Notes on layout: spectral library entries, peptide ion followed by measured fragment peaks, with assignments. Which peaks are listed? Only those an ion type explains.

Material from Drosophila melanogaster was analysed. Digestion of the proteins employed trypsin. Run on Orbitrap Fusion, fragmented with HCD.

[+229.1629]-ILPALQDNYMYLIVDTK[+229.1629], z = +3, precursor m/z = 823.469
[
624.428 = 100 <b(4)>;
477.323 = 84 <y(2)>;
737.512 = 75 <b(5)>;
691.419 = 71 <y(4)>;
456.338 = 62 <b(2)>;
592.350 = 60 <y(3)>;
136.076 = 47 <immonium Y>;
804.503 = 40 <y(5)>;
376.275 = 36 <y(1)>;
230.170 = 35 <whole tag>;
1094.640 = 32 <b(8)>;
343.254 = 23 <b(1)>;
865.571 = 22 <b(6)>;
980.598 = 19 <b(7)>;
917.587 = 17 <y(6)>;
244.093 = 11 <int(QD)>;
1257.704 = 11 <b(9)>;
358.135 = 11 <int(QDN)>;
1080.650 = 10 <y(7)>;
267.116 = 10 <int(YM-CO)>;
709.517 = 8 <a(5)>;
295.111 = 8 <int(YM)>;
357.177 = 8 <int(LQD)>;
230.077 = 7 <int(DN)>;
315.259 = 7 <a(1)>;
242.150 = 7 <int(LQ)>;
1389.745 = 7 <b(10) 13C>;
277.154 = 7 <int(YL)>;
249.160 = 7 <int(YL-CO)>;
596.433 = 6 <a(4)>;
525.266 = 6 <int(PALQD)>;
574.339 = 6 <y(3)-H2O>;
673.408 = 6 <y(4)-H2O>;
1388.744 = 6 <b(10)>;
393.140 = 6 <int(DNY)>;
639.309 = 5 <int(PALQDN)>;
553.391 = 5 <b(3)>;
410.239 = 4 <int(PALQ)>;
1212.692 = 4 <y(8) 13C>;
1230.712 = 4 <a(9) 13C>;
1229.708 = 4 <a(9)>;
1211.691 = 4 <y(8)>;
459.313 = 4 <y(2)-H2O>;
786.492 = 3 <y(5)-H2O>
]
Conf.: secure

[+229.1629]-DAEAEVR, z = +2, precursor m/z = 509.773
[
274.188 = 100 <y(2)>;
175.119 = 83 <y(1)>;
745.360 = 74 <b(5)>;
230.171 = 56 <whole tag>;
545.279 = 55 <b(3)>;
616.316 = 51 <b(4)>;
674.350 = 37 <y(6)>;
158.093 = 22 <y(1)-NH3>;
345.198 = 22 <b(1)>;
717.365 = 22 <a(5)>;
474.269 = 19 <y(4)>;
257.161 = 16 <y(2)-NH3>;
416.235 = 13 <b(2)>;
517.283 = 11 <a(3)>;
588.321 = 9 <a(4)>;
201.087 = 8 <int(AE)>;
388.240 = 7 <a(2)>;
844.428 = 5 <b(6)>;
500.768 = 4 <prec-H2O²⁺>;
603.312 = 3 <y(5)>
]
Conf.: secure

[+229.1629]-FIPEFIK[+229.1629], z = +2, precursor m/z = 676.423
[
862.523 = 100 <y(5)>;
377.238 = 93 <b(1)>;
230.170 = 58 <whole tag>;
490.322 = 55 <b(2)>;
376.275 = 38 <y(1)>;
349.243 = 24 <a(1)>;
462.327 = 23 <a(2)>;
636.428 = 21 <y(3)>;
489.359 = 16 <y(2)>;
975.607 = 14 <y(6)>;
374.171 = 10 <int(PEF)>;
716.417 = 10 <b(4)>;
863.485 = 8 <b(5)>;
227.103 = 6 <int(PE)>;
765.470 = 6 <y(4)>;
844.514 = 4 <y(5)-H2O>;
835.492 = 4 <a(5)>;
120.081 = 3 <immonium F>;
976.568 = 3 <b(6)>;
487.255 = 3 <int(IPEF)>;
688.423 = 2 <a(4)>;
199.108 = 2 <int(PE-CO)>;
431.765 = 2 <y(5)²⁺>;
747.459 = 2 <y(4)-H2O>
]
Conf.: secure

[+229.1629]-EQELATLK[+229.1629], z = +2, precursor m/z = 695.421
[
230.170 = 100 <whole tag>;
376.276 = 62 <y(1)>;
616.314 = 52 <b(3)>;
729.398 = 37 <b(4)>;
800.436 = 37 <b(5)>;
359.213 = 36 <b(1)>;
661.445 = 32 <y(4)>;
590.408 = 30 <y(3)>;
901.484 = 25 <b(6)>;
774.529 = 22 <y(5)>;
489.360 = 21 <y(2)>;
487.271 = 21 <b(2)>;
331.218 = 19 <a(1)>;
588.319 = 19 <a(3)>;
1031.632 = 13 <y(7)>;
903.572 = 12 <y(6)>;
686.417 = 11 <prec-H2O²⁺>;
883.473 = 9 <b(6)-H2O>;
701.403 = 9 <a(4)>;
1014.567 = 8 <b(7)>;
996.556 = 8 <b(7)-H2O>;
459.276 = 7 <a(2)>;
772.441 = 5 <a(5)>;
873.490 = 4 <a(6)>;
258.108 = 3 <int(QE)>;
885.562 = 3 <y(6)-H2O>;
986.574 = 3 <a(7)>
]
Conf.: secure

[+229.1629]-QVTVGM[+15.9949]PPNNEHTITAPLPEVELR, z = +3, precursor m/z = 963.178
[
230.170 = 100 <whole tag>;
952.546 = 44 <y(8)>;
714.434 = 42 <b(5)>;
1124.630 = 37 <y(10)>;
797.472 = 34 <b(6)-CH4SO>;
861.469 = 31 <b(6)>;
1338.760 = 23 <y(12)>;
358.228 = 23 <b(1)>;
175.119 = 22 <y(1)>;
657.414 = 21 <b(4)>;
558.344 = 20 <b(3)>;
1023.581 = 20 <y(9)>;
1237.714 = 20 <y(11)>;
288.202 = 17 <y(2)>;
742.409 = 16 <y(6)>;
457.297 = 13 <b(2)>;
516.313 = 12 <y(4)>;
227.103 = 11 <int(PE)>;
330.233 = 11 <a(1)>;
552.240 = 11 <int(PPNNE)>;
629.419 = 9 <a(4)>;
326.171 = 8 <int(PEV)>;
423.198 = 7 <int(PPNN)>;
239.114 = 7 <int(HT)>;
455.214 = 7 <int(PEVE)>;
725.383 = 6 <y(6)-NH3>;
1014.031 = 6 <y(18)²⁺>;
639.404 = 5 <b(4)-H2O>;
309.156 = 5 <int(PPN)>
]
Conf.: secure